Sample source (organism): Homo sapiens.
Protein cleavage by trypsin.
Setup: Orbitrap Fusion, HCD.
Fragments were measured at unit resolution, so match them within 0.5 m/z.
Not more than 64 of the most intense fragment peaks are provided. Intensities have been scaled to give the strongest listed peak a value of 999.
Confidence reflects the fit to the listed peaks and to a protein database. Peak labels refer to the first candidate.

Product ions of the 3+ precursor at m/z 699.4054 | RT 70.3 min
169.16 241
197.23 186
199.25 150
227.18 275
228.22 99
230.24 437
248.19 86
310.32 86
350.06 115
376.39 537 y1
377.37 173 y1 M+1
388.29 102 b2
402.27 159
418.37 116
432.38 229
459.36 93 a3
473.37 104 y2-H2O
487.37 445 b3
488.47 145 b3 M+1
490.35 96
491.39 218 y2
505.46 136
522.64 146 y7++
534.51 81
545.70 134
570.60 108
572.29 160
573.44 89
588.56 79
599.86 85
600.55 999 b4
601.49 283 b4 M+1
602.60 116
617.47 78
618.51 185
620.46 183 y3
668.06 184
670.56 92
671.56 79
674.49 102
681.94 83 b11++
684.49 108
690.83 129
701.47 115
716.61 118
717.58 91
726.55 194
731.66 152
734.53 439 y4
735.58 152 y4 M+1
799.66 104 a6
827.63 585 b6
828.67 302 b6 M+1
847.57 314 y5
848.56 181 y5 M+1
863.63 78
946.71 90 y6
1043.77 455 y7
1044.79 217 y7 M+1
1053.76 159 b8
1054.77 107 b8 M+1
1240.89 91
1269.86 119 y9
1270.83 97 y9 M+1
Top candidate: (tmt)-GTVIVQPEPVLNEDK(tmt) [confident, 99%]
Modified residues: a TMT 6/10/11-plex tag on the N-terminus and a TMT 6/10/11-plex tag on K15; Chemical formula: C88[13C]8H160N20[15N]2O29; Mass error: +0.6 ppm; Share of listed intensity explained: 57%; Bonds covered: 11 of 14; Protein match: Transcriptional regulator ATRX (ATRX, P46100); Protein positions: 124-138; Taxon: Homo sapiens; Observed mass: 2095.194 Da